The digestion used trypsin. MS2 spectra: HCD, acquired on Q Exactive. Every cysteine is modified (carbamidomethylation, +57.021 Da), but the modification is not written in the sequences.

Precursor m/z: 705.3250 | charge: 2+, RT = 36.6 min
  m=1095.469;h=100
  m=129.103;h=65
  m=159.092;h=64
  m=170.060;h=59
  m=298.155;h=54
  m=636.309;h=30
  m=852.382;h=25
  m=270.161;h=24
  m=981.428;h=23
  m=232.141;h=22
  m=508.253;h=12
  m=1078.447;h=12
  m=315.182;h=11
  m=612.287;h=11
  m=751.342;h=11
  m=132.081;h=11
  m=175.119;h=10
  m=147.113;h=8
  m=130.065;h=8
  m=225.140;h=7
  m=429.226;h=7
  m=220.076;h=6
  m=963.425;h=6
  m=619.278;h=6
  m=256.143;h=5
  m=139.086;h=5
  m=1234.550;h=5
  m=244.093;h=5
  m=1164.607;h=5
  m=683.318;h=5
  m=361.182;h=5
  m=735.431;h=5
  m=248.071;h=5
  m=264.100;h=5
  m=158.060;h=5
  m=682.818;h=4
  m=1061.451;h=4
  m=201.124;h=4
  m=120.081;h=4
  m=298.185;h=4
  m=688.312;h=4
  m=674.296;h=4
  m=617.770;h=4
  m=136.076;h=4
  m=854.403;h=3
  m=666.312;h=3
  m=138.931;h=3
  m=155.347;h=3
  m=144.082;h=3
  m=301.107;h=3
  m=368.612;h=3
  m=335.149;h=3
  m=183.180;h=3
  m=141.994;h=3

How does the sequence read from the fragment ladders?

A neutral mass of 1408.635 Da follows from the precursor at m/z 705.3250 with charge 2+.

y ions: C-terminus first, starting mass water plus a proton (19.018):
y1 175.119: +156.101 = R
y2 232.141: +57.022 = G
y3 361.182: +129.041 = E
y4 508.253: +147.071 = F
y5 636.309: +128.056 = Q
y6 751.342: +115.033 = D
y7 852.382: +101.040 = T
y8 981.428: +129.046 = E
y9 1095.469: +114.041 = N
Last y ion to MH+: 314.17 = a mass that would fit K + W

The b series is read from the N-terminus and starts from a proton (1.007):
b2 315.182: +314.175 = a mass that would fit K + W
b3 429.226: +114.044 = N

These steps get as far as {314.175}NETDQFEGR, leaving the gaps open.

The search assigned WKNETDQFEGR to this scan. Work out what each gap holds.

- WK: calculated 314.174, observed 314.175
Total: 1408.637 Da calculated, 1408.635 Da from the precursor.

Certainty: 0.99
Explained peaks: 1095.469 = y9, 159.092 = immonium W, 298.155 = b2-NH3, 636.309 = y5, 852.382 = y7, 981.428 = y8, 232.141 = y2, 508.253 = y4, 1078.447 = y9-NH3, 315.182 = b2, 612.287 = y10 2+, 751.342 = y6, 175.119 = y1, 429.226 = b3, 963.425 = y8-H2O, 619.278 = y5-NH3, 244.093 = internal-NE, 361.182 = y3, 120.081 = immonium F